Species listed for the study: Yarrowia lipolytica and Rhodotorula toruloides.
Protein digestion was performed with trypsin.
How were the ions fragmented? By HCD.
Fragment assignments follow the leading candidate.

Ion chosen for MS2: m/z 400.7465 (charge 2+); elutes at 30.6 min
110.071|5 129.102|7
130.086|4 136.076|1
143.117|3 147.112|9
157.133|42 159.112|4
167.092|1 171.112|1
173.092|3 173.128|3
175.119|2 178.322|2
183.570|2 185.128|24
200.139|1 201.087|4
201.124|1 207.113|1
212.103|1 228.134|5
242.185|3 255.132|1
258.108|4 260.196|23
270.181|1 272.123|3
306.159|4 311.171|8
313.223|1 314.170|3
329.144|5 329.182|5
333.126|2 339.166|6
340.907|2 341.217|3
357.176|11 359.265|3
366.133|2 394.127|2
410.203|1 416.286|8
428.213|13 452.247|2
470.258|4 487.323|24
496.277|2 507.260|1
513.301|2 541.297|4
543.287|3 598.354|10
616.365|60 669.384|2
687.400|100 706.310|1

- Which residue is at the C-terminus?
  Lysine, symbol K.

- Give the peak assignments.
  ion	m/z
y1 +K	147.112
y2 +I	260.196
y3 +V	359.265
y4 +G	416.286
y5 +A	487.323
y6 +E	616.365
y7 +A	687.400
b2 +IA	185.128
b3 +E	314.170
b6 +AGV	541.297
y1-H2O	129.102
y1-NH3	130.086
y2-H2O	242.185
y6-H2O	598.354
a2	157.133
a6	513.301
int. AE-CO	173.092
int. AE	201.087
int. AGV	228.134
int. EAG	258.108
int. GVI	270.181
int. AEA	272.123
int. AEAG	329.144
int. AGVI	341.217
int. EAGV	357.176

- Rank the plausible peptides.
  * IAEAGVIK | 99%

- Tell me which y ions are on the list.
  y1, y2, y3, y4, y5, y6 and y7.

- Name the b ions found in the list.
  b2, b3 and b6.

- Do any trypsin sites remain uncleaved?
  None were missed.